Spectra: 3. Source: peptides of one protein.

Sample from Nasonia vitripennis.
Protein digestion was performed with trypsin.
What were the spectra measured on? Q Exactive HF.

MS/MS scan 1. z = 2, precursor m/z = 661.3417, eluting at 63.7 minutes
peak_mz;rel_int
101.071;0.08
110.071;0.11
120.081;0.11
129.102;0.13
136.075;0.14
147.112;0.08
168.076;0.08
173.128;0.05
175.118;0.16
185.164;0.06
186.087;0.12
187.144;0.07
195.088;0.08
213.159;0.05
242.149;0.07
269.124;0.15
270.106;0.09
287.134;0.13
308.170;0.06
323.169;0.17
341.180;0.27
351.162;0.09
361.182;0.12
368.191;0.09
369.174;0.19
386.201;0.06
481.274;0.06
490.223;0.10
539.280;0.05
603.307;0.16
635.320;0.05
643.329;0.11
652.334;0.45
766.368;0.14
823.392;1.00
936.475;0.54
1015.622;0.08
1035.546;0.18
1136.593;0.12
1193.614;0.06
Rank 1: QGTVLGYIEGER
How sure: 0.99
Runners-up: none in contention
Peak assignments: [(101.07, "a1"), (136.08, "Imm-Y"), (168.08, "b2-H2O"), (175.12, "y1"), (185.16, "int(VL-CO)"), (186.09, "b2"), (213.16, "int(VL)"), (269.12, "b3-H2O"), (270.11, "b3-NH3"), (287.13, "b3"), (361.18, "y3"), (368.19, "b4-H2O"), (369.17, "b4-NH3"), (386.20, "b4"), (481.27, "b5-H2O"), (490.22, "y4"), (539.28, "b6-NH3"), (603.31, "y5"), (652.33, "precursor-H2O++"), (766.37, "y6"), (823.39, "y7"), (936.48, "y8"), (1035.55, "y9"), (1136.59, "y10"), (1193.61, "y11")]

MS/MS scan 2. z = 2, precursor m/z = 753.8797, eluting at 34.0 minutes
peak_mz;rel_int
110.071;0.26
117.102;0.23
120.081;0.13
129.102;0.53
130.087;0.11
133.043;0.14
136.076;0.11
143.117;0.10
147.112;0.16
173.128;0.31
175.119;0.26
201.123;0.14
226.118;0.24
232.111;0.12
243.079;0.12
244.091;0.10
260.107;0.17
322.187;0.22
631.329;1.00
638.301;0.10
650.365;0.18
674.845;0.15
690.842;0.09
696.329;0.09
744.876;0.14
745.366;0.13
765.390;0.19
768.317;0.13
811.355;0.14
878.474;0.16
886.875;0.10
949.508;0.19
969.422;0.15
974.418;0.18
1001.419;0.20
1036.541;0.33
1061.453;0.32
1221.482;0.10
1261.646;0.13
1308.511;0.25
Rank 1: TGSPQSAIDKAEFR
How sure: 0.99
Runners-up: none in contention
Peak assignments: [(120.08, "Imm-F"), (175.12, "y1"), (226.12, "int(PQ)"), (322.19, "y2"), (631.33, "y11++"), (650.37, "y5"), (674.85, "y12++"), (744.88, "precursor-H2O++"), (745.37, "precursor-NH3++"), (765.39, "y6"), (878.47, "y7"), (949.51, "y8"), (1036.54, "y9"), (1261.65, "y11")]

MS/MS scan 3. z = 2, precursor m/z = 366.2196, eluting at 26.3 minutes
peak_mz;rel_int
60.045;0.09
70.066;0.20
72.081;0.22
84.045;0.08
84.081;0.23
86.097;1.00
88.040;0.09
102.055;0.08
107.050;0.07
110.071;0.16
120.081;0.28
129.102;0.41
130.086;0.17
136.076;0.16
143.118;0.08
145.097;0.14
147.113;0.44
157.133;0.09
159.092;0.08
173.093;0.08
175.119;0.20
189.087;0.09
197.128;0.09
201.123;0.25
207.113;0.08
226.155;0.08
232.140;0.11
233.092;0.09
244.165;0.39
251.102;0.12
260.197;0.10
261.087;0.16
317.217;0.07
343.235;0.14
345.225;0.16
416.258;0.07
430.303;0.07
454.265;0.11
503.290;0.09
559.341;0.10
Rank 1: ATELGLK
How sure: 0.99
Runners-up: none in contention
Peak assignments: [(84.05, "Imm-E-H2O"), (84.08, "Imm-K-NH3"), (86.10, "Imm-L/I"), (102.06, "Imm-E"), (129.10, "y1-H2O"), (130.09, "y1-NH3"), (145.10, "a2"), (147.11, "y1"), (173.09, "b2"), (260.20, "y2"), (317.22, "y3"), (430.30, "y4"), (559.34, "y5")]

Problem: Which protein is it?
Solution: Acylphosphatase (100123723, A0A7M7G8Q4).

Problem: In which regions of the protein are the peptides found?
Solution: ATELGLK (60-66), QGTVLGYIEGER (74-85), TGSPQSAIDKAEFR (98-111).

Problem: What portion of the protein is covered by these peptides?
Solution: They cover 33 of 130 residues (25%).